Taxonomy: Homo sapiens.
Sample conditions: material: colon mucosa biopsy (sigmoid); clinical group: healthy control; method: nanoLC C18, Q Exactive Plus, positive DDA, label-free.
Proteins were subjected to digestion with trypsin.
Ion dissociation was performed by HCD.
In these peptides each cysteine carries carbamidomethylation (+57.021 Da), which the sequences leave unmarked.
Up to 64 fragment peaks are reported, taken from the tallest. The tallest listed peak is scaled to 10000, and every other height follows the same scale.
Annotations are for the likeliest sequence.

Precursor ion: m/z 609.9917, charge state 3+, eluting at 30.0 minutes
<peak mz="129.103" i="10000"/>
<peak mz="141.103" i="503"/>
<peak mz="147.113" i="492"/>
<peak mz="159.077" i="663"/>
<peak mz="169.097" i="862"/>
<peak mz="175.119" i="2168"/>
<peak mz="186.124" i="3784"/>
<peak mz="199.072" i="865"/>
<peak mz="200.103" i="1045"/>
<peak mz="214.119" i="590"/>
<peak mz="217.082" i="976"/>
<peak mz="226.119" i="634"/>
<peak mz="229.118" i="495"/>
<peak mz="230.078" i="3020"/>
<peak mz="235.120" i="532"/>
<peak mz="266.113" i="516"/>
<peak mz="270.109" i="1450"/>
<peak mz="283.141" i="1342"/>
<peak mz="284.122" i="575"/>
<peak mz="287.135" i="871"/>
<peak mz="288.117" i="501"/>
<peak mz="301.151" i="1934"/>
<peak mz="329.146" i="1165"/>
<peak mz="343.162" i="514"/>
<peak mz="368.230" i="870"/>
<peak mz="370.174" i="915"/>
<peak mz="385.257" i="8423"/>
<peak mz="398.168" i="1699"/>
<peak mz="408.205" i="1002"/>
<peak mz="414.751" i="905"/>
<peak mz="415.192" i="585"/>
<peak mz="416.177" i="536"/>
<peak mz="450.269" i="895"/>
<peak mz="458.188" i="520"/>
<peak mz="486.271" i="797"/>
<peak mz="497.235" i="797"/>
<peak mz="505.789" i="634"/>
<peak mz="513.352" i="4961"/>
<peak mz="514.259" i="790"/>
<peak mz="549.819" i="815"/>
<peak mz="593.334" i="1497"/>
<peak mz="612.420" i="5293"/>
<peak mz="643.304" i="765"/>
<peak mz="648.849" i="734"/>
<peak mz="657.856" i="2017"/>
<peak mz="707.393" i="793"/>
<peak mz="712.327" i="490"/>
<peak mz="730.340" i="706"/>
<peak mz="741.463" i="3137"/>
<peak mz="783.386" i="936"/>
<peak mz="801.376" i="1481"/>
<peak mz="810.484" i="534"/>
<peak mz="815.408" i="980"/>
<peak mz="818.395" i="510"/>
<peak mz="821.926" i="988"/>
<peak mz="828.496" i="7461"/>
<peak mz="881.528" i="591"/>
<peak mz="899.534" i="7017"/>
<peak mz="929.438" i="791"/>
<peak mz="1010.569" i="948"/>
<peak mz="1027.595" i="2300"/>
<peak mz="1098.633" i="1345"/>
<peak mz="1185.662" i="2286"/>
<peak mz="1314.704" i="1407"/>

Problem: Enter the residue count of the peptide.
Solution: It contains 17 residues.

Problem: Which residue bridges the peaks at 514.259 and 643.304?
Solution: Observed 129.045, residue mass 129.043, matched to glutamate (E).

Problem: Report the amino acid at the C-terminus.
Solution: Residue: arginine (R).

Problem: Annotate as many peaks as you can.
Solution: 175.119 is y1 | 385.257 is y3 | 513.352 is y4 | 612.420 is y5 | 741.463 is y6 | 828.496 is y7 | 414.751 is y7^2 | 899.534 is y8 | 450.269 is y8^2 | 1027.595 is y9 | 1098.633 is y10 | 549.819 is y10^2 | 1185.662 is y11 | 593.334 is y11^2 | 1314.704 is y12 | 657.856 is y12^2 | 707.393 is y13^2 | 821.926 is y15^2 | 186.124 is b2 | 301.151 is b3 | 415.192 is b4 | 514.259 is b5 | 643.304 is b6 | 730.340 is b7 | 801.376 is b8 | 929.438 is b9 | 368.230 is y3-17 | 810.484 is y7-18 | 881.528 is y8-18 | 1010.569 is y9-17 | 505.789 is y9-17^2 | 648.849 is y12-18^2 | 169.097 is b2-17 | 283.141 is b3-18 | 284.122 is b3-17 | 398.168 is b4-17 | 497.235 is b5-17 | 712.327 is b7-18 | 486.271 is a5 | 159.077 is int SA | 199.072 is int ES-18 | 200.103 is int AQ | 214.119 is int NV | 217.082 is int ES | 229.118 is int VE | 230.078 is int DN | 287.135 is int SAQ | 329.146 is int DNV | 343.162 is int NVE | 416.177 is int ESAQ | 458.188 is int DNVE

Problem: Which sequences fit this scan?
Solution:
- GKDNVESAQASEVKPLR: 99%

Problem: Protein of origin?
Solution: Cadherin-17 (CDH17, Q12864), residues 815 to 831.

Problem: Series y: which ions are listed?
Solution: y1, y3, y4, y5, y6, y7, y8, y9, y10, y11, y12, y13 and y15.